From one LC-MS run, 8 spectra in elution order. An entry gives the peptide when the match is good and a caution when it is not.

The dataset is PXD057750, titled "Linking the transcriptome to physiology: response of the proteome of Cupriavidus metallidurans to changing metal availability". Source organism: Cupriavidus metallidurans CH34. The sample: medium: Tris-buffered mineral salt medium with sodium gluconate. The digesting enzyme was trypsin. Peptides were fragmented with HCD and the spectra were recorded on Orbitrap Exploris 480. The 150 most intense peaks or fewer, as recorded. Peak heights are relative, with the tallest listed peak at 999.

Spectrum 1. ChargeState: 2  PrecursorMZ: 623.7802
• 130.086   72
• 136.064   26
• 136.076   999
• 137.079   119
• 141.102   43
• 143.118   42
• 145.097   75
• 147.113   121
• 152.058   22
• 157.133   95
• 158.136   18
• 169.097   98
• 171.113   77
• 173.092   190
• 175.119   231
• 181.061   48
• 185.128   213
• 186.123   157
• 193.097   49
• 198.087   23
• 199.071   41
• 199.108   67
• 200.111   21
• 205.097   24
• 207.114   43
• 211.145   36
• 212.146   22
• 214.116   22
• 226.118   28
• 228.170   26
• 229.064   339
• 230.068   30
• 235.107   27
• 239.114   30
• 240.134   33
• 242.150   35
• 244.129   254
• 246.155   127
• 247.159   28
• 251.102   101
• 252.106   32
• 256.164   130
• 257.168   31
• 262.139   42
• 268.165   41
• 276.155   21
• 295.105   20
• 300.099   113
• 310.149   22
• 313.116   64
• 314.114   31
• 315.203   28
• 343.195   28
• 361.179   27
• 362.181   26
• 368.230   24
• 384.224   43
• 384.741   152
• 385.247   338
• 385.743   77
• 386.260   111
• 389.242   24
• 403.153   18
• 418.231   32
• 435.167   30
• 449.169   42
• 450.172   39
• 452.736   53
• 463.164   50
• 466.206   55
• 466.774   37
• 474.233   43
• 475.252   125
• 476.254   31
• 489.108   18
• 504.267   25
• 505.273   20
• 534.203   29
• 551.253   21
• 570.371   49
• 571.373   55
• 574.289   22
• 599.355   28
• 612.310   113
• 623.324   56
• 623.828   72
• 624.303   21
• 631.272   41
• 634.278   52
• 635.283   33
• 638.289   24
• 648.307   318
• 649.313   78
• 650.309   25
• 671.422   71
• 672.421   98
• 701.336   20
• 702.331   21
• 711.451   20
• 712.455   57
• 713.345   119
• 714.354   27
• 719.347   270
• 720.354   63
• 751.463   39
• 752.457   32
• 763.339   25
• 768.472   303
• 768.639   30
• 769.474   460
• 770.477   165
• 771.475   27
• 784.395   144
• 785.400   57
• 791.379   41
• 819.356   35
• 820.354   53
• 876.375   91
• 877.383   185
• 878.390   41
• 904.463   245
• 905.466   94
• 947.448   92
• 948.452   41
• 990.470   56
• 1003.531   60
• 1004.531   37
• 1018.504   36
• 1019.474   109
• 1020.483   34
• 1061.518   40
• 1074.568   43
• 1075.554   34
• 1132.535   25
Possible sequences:
1) MN[Ammonia-loss]AYATHGGVDK (70%)
Precursor neutral mass: 1245.546 Da
Marked peaks: 130.086 is y1-NH3, 136.076 is imm Y, 137.079 is imm Y M+1, 147.113 is y1, 229.064 is b2, 230.068 is b2 M+1, 244.129 is y2-H2O, 262.139 is y2, 300.099 is b3, 310.149 is internal-ATH, 343.195 is y3-H2O, 418.231 is y4, 435.167 is b9-NH3(2+), 463.164 is b4, 474.233 is y9(2+), 475.252 is y5, 476.254 is y5 M+1, 534.203 is b5, 612.310 is y6, 784.395 is y8, 785.400 is y8 M+1, 947.448 is y9, 948.452 is y9 M+1, 1018.504 is y10

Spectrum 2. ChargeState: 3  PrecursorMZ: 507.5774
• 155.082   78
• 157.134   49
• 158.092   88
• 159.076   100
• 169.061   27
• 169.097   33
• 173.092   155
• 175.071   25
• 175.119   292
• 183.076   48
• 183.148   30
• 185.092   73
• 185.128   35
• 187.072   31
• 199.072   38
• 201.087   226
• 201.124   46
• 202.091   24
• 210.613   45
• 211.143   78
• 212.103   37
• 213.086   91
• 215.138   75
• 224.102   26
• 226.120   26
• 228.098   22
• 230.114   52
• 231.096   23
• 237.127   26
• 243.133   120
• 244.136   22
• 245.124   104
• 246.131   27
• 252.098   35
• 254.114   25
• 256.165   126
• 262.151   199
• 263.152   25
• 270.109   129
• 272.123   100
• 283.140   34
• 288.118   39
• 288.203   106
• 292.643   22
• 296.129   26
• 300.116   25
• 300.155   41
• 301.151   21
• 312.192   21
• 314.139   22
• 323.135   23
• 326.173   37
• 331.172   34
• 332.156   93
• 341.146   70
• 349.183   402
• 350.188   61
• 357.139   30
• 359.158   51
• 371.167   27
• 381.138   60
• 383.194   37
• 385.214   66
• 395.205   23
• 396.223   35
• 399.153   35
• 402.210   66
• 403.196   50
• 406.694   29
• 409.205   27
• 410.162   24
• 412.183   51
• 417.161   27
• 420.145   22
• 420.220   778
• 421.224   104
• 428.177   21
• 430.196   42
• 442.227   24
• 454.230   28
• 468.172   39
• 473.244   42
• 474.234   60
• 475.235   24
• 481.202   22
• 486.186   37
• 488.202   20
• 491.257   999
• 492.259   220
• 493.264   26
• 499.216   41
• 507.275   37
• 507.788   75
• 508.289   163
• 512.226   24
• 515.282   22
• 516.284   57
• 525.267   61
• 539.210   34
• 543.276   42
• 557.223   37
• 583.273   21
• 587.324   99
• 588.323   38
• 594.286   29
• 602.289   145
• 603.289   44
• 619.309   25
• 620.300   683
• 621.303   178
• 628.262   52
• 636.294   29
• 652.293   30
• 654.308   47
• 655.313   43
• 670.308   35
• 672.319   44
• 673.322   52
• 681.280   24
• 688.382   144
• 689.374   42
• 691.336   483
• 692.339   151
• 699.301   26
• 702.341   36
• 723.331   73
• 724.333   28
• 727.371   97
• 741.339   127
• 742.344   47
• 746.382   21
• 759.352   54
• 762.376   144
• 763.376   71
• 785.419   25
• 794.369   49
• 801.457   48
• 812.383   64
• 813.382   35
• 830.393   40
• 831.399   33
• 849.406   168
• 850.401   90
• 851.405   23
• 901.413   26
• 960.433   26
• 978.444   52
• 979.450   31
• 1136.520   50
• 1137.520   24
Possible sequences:
1) AALEGTESAAEAASSR (99%)
PTMs: none
Cleavages seen: 13 of 15
Source protein: DNA-directed RNA polymerase subunit alpha (rpoA, Q1LI63)
Precursor neutral mass: 1519.710 Da
Termini: one end was not made by the enzyme
Marked peaks: 157.134 is internal-AL-CO, 158.092 is y1-NH3, 159.076 is internal-GT, 169.061 is internal-EG-H2O, 173.092 is internal-AE-CO, 175.071 is internal-SS, 175.119 is y1, 183.076 is internal-AE-H2O, 185.128 is internal-AL, 187.072 is internal-EG, 201.087 is internal-AE, 202.091 is internal-AE M+1, 210.613 is y4(2+), 212.103 is internal-SAA-H2O, 213.086 is internal-TE-H2O, 215.138 is internal-LE-CO, 230.114 is internal-SAA, 231.096 is internal-TE, 237.127 is y5-H2O(2+), 243.133 is internal-LE, 244.136 is internal-LE M+1, 245.124 is y2-NH3, 246.131 is y5(2+), 254.114 is internal-AAE-H2O, 256.165 is b3, 262.151 is y2, 263.152 is y2 M+1, 270.109 is internal-EGT-H2O, 272.123 is internal-AAE, 288.118 is internal-EGT, 300.155 is internal-LEG, 331.172 is y3-H2O, 332.156 is y3-NH3, 349.183 is y3, 350.188 is y3 M+1, 359.158 is internal-ESAA, 402.210 is y4-H2O, 403.196 is y4-NH3, 417.161 is internal-EGTE, 420.220 is y4, 421.224 is y4 M+1, 442.227 is b5, 473.244 is y5-H2O, 474.234 is y5-NH3, 475.235 is y5-NH3 M+1, 491.257 is y5, 492.259 is y5 M+1, 493.264 is y5 M+2, 515.282 is a6, 525.267 is b6-H2O, 543.276 is b6, 602.289 is y6-H2O, 603.289 is y6-H2O M+1, 620.300 is y6, 621.303 is y6 M+1, 654.308 is b7-H2O, 672.319 is b7, 673.322 is y7-H2O, 691.336 is y7, 692.339 is y7 M+1, 741.339 is b8-H2O, 742.344 is b8-H2O M+1, 759.352 is b8, 762.376 is y8, 763.376 is y8 M+1, 812.383 is b9-H2O, 813.382 is b9-H2O M+1, 830.393 is b9, 831.399 is b9 M+1, 849.406 is y9, 850.401 is y9 M+1, 851.405 is y9 M+2, 960.433 is y10-H2O, 978.444 is y10, 979.450 is y10 M+1, 1136.520 is y12, 1137.520 is y12 M+1

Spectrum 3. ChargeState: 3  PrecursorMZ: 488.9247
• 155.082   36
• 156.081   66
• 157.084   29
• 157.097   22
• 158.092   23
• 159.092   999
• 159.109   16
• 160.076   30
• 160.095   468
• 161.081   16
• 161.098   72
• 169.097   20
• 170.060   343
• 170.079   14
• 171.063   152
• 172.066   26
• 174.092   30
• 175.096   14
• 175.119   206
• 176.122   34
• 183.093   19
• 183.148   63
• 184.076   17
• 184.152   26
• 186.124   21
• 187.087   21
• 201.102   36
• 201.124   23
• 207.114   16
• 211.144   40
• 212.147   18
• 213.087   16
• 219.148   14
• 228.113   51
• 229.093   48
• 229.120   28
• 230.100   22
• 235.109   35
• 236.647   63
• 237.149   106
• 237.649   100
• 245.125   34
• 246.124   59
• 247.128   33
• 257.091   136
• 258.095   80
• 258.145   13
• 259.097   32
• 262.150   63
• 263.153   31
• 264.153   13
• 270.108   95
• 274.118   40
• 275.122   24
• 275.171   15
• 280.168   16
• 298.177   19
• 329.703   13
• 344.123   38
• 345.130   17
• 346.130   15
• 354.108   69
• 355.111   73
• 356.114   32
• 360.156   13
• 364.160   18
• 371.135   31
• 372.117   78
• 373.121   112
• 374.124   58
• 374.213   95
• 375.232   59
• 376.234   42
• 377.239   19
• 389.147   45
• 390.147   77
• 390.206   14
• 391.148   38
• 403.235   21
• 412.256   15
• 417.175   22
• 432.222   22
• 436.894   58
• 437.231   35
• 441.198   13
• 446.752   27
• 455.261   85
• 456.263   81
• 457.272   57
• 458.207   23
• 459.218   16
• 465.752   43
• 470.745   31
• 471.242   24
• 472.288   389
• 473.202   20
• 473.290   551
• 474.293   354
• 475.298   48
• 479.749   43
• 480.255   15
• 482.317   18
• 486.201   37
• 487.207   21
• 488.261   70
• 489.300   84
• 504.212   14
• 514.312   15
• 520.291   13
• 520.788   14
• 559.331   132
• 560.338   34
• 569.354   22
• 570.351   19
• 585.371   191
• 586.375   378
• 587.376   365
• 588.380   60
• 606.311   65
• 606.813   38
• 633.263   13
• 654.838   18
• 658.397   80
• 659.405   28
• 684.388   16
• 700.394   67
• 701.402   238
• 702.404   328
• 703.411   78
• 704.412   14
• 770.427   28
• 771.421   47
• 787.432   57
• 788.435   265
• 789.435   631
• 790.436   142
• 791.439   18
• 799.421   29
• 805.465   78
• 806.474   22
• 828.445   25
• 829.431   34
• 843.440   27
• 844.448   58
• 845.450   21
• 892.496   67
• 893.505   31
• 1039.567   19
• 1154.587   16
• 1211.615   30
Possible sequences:
1) GVPGDFSFVK[Carbamidomethyl]AQR (40%)
Precursor neutral mass: 1463.752 Da
Marked peaks: 157.097 is b2, 158.092 is y1-NH3, 175.119 is y1, 176.122 is y1 M+1, 280.168 is y4(2+), 329.703 is y5(2+), 374.213 is y3, 403.235 is y6(2+), 436.894 is y11(3+), 437.231 is y11(3+) M+1, 446.752 is y7(2+), 520.291 is y8(2+), 520.788 is y8(2+) M+1, 559.331 is y4, 560.338 is y4 M+1, 606.311 is y10(2+), 606.813 is y10(2+) M+1, 654.838 is y11(2+), 658.397 is y5, 659.405 is y5 M+1, 788.435 is y6-NH3, 805.465 is y6, 806.474 is y6 M+1, 892.496 is y7, 893.505 is y7 M+1, 1039.567 is y8, 1154.587 is y9, 1211.615 is y10

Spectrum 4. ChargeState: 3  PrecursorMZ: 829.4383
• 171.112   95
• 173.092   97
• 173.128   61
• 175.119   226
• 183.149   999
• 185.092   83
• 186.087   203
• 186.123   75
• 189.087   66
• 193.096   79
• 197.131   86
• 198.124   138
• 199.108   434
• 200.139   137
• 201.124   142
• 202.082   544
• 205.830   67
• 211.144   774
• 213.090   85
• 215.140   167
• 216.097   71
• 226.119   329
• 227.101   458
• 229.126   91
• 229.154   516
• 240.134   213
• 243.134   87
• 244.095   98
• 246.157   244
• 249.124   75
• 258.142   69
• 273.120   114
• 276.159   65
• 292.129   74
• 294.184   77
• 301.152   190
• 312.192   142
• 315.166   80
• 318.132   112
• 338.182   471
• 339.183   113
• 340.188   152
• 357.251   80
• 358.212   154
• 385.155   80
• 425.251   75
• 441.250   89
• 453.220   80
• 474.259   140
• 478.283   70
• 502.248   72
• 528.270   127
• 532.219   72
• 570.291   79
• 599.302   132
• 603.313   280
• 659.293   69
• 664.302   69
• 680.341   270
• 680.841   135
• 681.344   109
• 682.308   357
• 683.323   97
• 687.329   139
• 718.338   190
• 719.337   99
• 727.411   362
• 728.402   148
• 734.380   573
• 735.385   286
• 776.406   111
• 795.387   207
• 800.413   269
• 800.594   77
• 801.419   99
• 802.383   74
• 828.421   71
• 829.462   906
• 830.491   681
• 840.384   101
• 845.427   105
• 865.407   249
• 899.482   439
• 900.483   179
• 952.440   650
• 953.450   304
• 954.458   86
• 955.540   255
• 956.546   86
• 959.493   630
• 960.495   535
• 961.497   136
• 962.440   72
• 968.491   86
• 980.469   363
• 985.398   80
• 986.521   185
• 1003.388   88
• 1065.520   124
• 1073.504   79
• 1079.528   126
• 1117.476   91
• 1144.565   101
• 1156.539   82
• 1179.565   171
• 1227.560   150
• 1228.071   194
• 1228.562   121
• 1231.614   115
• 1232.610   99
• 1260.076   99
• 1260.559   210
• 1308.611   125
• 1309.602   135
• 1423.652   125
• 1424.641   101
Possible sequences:
1) KADGSLDLVSTSNAATPLTTDAKPL (90%)
PTMs: none
Cleavages seen: 10 of 24
Source protein: Superoxide dismutase (sodB, Q1LR01)
Precursor neutral mass: 2485.293 Da
Termini: one end was not made by the enzyme
Marked peaks: 200.139 is b2, 211.144 is y2-H2O, 229.154 is y2, 315.166 is b3, 357.251 is y3, 680.341 is b14(2+), 680.841 is b14(2+) M+1, 681.344 is b14(2+) M+2, 687.329 is b7, 800.413 is b8, 801.419 is b8 M+1, 899.482 is b9, 900.483 is b9 M+1, 955.540 is y9, 956.546 is y9 M+1, 986.521 is b10, 1065.520 is b22(2+)

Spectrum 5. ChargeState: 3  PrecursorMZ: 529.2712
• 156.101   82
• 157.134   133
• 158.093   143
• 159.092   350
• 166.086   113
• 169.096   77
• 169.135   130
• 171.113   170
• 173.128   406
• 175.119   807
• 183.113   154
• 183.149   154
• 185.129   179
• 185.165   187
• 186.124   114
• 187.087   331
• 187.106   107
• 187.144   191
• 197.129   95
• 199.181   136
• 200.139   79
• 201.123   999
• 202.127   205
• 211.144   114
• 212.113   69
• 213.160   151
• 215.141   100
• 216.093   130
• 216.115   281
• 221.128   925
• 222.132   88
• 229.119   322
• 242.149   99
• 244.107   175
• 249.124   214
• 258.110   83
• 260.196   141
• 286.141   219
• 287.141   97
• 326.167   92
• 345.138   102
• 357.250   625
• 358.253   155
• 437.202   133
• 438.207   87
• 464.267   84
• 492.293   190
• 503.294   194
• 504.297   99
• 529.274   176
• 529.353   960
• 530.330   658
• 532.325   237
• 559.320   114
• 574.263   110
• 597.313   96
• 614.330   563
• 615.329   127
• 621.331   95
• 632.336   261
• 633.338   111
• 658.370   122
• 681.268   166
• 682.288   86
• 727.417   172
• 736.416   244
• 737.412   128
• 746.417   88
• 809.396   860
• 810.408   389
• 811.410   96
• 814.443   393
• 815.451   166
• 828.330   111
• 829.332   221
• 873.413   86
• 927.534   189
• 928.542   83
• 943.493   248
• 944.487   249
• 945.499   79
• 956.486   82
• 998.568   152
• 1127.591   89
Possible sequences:
1) GWSQEALSLE[Dehydrated]SGLAR (60%)
2) GWSQEALS[Dehydrated]LESGLAR (20%)
Localization is not certain.
Source protein: HTH cro/C1-type domain-containing protein (Rmet_0965, Q1LPS5)
Precursor neutral mass: 1584.792 Da
Marked peaks, assuming the first: 158.093 is y1-NH3, 159.092 is imm W, 175.119 is y1, 216.115 is a2, 242.149 is internal-GLA, 244.107 is b2, 345.138 is internal-SQE, 464.267 is y9(2+), 503.294 is y5, 504.297 is y5 M+1, 529.274 is precursor(3+), 614.330 is y6, 615.329 is y6 M+1, 727.417 is y7, 814.443 is y8, 815.451 is y8 M+1, 927.534 is y9, 928.542 is y9 M+1, 998.568 is y10, 1127.591 is y11

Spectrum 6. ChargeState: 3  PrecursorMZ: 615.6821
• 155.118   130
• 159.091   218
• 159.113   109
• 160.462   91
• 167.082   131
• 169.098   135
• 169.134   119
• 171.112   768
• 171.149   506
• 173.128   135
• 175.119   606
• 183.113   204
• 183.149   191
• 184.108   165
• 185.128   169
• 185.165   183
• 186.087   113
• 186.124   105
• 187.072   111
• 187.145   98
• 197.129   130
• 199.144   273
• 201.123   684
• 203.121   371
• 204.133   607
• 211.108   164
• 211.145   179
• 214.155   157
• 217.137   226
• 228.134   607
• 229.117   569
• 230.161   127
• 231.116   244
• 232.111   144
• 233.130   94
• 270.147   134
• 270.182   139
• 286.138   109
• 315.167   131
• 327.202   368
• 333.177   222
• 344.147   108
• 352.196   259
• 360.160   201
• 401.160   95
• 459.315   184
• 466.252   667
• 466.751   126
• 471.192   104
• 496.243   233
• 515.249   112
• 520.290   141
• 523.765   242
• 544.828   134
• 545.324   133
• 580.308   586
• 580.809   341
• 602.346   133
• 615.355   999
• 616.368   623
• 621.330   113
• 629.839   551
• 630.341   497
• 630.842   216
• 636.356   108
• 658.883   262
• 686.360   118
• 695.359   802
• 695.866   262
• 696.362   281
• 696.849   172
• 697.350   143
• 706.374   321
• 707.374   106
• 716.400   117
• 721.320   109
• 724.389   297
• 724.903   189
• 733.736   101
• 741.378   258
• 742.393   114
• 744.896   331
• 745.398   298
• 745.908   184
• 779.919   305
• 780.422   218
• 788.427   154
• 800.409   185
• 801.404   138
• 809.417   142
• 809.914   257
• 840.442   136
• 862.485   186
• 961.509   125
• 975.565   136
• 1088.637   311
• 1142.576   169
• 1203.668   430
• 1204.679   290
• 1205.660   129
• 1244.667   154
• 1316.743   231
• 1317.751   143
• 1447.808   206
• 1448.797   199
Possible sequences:
1) GIVQMLDLLRPIYEK[Carbamidomethyl] (75%)
Precursor neutral mass: 1844.024 Da
Marked peaks: 171.112 is b2, 186.124 is y1-H2O, 204.133 is y1, 270.182 is b3, 315.167 is y2-H2O, 333.177 is y2, 360.160 is internal-MLD, 496.243 is y3, 544.828 is y8(2+), 602.346 is y9(2+), 658.883 is y10(2+), 706.374 is y5, 707.374 is y5 M+1, 724.389 is y11(2+), 779.919 is y12-NH3(2+), 780.422 is y12-NH3(2+) M+1, 788.427 is y12(2+), 862.485 is y6, 975.565 is y7, 1088.637 is y8, 1203.668 is y9, 1204.679 is y9 M+1, 1316.743 is y10, 1317.751 is y10 M+1, 1447.808 is y11

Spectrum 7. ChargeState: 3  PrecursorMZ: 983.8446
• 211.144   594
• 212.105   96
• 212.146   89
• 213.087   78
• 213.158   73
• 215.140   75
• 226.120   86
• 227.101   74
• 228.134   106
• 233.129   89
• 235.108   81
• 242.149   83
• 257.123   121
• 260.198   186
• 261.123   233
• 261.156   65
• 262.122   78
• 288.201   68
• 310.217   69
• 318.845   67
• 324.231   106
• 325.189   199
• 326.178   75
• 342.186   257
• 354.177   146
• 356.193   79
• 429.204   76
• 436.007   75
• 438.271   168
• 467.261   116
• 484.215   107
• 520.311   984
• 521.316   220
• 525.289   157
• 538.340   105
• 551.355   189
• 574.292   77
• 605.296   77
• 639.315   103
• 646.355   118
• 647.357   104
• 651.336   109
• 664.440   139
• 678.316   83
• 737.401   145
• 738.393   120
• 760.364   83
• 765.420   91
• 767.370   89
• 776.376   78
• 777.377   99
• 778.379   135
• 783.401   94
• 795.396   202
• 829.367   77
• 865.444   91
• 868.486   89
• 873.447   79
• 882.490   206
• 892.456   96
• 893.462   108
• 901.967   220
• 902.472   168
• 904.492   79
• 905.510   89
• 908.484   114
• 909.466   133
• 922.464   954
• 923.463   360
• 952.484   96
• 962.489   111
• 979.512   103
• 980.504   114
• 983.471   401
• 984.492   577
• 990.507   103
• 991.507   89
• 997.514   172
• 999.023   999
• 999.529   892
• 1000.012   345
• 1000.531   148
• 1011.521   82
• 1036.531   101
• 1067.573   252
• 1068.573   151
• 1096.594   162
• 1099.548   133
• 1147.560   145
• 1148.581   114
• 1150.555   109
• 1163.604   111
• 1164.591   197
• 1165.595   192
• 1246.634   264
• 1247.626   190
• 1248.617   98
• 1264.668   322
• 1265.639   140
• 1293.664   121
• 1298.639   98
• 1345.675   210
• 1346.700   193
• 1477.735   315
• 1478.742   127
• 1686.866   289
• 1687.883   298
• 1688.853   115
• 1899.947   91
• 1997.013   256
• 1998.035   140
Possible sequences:
1) GAGPALNDVLAGQVPIMVD[Dehydrated]NLPSSMPYIK (85%)
PTMs: dehydration on D19
Cleavages seen: 15 of 28
Source protein: Extra-cytoplasmic Solute Receptor protein (bug, Q1LR19)
Precursor neutral mass: 2948.512 Da
Marked peaks: 226.120 is internal-AGP, 242.149 is internal-LAG, 257.123 is internal-AGQ, 260.198 is y2, 326.178 is y5(2+), 342.186 is internal-PIM, 354.177 is b5, 356.193 is internal-AGQV, 438.271 is internal-QVPI, 467.261 is b6, 520.311 is y4, 521.316 is y4 M+1, 678.316 is b8-H2O, 738.393 is y6, 777.377 is b9-H2O, 778.379 is b9-NH3, 795.396 is b9, 893.462 is y16(2+), 908.484 is b10, 922.464 is y8, 923.463 is y8 M+1, 962.489 is b11-NH3, 979.512 is b11, 1036.531 is b12, 1147.560 is b13-NH3, 1164.591 is b13, 1165.595 is b13 M+1, 1246.634 is y11, 1247.626 is y11 M+1, 1345.675 is y12, 1686.866 is y15, 1687.883 is y15 M+1

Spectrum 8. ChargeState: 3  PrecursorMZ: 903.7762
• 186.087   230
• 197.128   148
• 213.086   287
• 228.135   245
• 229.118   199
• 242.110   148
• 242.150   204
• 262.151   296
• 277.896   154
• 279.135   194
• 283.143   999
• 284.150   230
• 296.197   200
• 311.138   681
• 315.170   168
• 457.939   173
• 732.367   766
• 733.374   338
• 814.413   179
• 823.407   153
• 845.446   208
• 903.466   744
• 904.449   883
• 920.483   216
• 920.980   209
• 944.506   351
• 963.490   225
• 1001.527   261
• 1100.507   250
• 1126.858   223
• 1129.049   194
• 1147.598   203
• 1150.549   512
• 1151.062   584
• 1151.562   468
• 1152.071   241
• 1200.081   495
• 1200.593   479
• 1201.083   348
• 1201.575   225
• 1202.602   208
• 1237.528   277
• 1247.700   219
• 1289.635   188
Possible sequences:
1) FYVTEDDFVVLASEAGVLPFPESR and a sodium ion in place of a proton (+21.982 Da), position not fixed by the fragments (40%)
Precursor neutral mass: 2708.307 Da
Marked peaks: 228.135 is internal-AGV, 262.151 is y2, 283.143 is a2, 284.150 is a2 M+1, 311.138 is b2, 732.367 is y6, 733.374 is y6 M+1, 845.446 is y7, 920.483 is y17(2+), 920.980 is y17(2+) M+1, 944.506 is y8, 1001.527 is y9, 1150.549 is y21(2+), 1200.081 is y22(2+), 1200.593 is y22(2+) M+1